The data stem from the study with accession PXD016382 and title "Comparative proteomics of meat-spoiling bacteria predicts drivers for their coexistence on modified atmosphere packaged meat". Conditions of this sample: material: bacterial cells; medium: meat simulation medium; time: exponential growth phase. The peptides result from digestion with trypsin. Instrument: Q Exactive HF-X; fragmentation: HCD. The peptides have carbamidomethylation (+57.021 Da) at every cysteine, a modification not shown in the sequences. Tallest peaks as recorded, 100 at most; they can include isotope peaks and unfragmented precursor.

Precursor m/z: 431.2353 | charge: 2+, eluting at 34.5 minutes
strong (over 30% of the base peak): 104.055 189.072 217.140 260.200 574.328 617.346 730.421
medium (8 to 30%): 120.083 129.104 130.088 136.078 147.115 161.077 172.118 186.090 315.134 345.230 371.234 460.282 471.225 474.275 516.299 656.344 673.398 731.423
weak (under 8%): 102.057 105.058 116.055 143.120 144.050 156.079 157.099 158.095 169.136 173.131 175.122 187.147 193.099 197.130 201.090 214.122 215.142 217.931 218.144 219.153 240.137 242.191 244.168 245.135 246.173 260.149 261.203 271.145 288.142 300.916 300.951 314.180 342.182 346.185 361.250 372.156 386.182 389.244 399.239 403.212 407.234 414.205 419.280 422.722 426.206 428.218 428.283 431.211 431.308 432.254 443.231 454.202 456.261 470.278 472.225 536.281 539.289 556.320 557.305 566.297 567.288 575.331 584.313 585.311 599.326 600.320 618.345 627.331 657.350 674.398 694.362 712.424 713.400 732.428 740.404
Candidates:
#1 MGVNAELK (almost certain, 99%)
Calculated monoisotopic mass: 860.4426 Da
Mass error: +15.6 ppm
Cleavages seen: 7 of 7
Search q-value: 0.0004
Protein's organism: Brochothrix thermosphacta
Precursor neutral mass: 860.456 Da
Order taken from the database: none
Identified fragments: 102.057 Imm-E | 104.055 Imm-M | 105.058 Imm-M 13C | 129.104 y1-18 | 130.088 y1-17 | 147.115 y1 | 157.099 internal GV | 158.095 internal NA-28 | 161.077 a2 | 186.090 internal NA | 189.072 b2 | 201.090 internal AE | 214.122 internal VN | 242.191 y2-18 | 260.149 a3 | 260.200 y2 | 261.203 y2 13C | 271.145 internal GVN | 288.142 b3 | 315.134 internal NAE | 342.182 internal GVNA | 371.234 y3-18 | 389.244 y3 | 414.205 internal VNAE | 422.722 precursor-17^2+ | 428.218 internal NAEL | 460.282 y4 | 556.320 y5-18 | 557.305 y5-17 | 574.328 y5 | 575.331 y5 13C | 673.398 y6 | 674.398 y6 13C | 713.400 y7-17 | 730.421 y7 | 731.423 y7 13C | 732.428 y7 13C2
Likely co-fragmented peptide: RLEAEGYEGIR (3+), giving 175.122 y1 | 345.230 y3 | 399.239 b3 | 470.278 b4 | 474.275 y4 | 599.326 b5 | 656.344 b6 | 694.362 y6